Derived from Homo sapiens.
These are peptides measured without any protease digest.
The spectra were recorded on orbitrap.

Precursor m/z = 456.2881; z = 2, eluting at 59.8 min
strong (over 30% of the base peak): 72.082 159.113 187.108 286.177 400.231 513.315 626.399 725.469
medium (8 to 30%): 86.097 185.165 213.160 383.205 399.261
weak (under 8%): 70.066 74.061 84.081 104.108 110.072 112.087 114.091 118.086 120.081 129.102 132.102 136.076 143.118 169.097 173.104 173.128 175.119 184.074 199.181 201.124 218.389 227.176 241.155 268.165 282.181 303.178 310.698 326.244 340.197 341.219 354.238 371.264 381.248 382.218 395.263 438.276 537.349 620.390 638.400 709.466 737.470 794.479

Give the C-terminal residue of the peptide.
Arginine, R.

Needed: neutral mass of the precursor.
With 1.00728 as the proton mass, (m/z − 1.00728) × 2 = 910.562 Da.

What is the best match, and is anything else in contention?
SVVLLPAGR
Probability correct: 99%

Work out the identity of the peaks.
175.119 [y(1)], 303.178 [y(3)], 400.231 [y(4)], 513.315 [y(5)], 626.399 [y(6)], 725.469 [y(7)], 187.108 [b(2)], 286.177 [b(3)], 399.261 [b(4)], 382.218 [y(4)-H2O], 383.205 [y(4)-NH3], 169.097 [b(2)-H2O], 268.165 [b(3)-H2O], 381.248 [b(4)-H2O], 159.113 [a(2)], 371.264 [a(4)], 185.165 [internal-VL-CO], 199.181 [internal-LL-CO], 213.160 [internal-VL], 227.176 [internal-LL], 282.181 [internal-LPA], 326.244 [internal-VLL], 395.263 [internal-LLPA], 70.066 [imm(P)], 72.082 [imm(V)], 86.097 [imm(L/I)], 112.087 [imm(R-NH3)]

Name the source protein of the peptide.
UBX domain-containing protein 4 (UBXN4, Q92575), residues 390 to 398.

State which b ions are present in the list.
b2, b3 and b4.

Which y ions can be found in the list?
y1, y3, y4, y5, y6 and y7.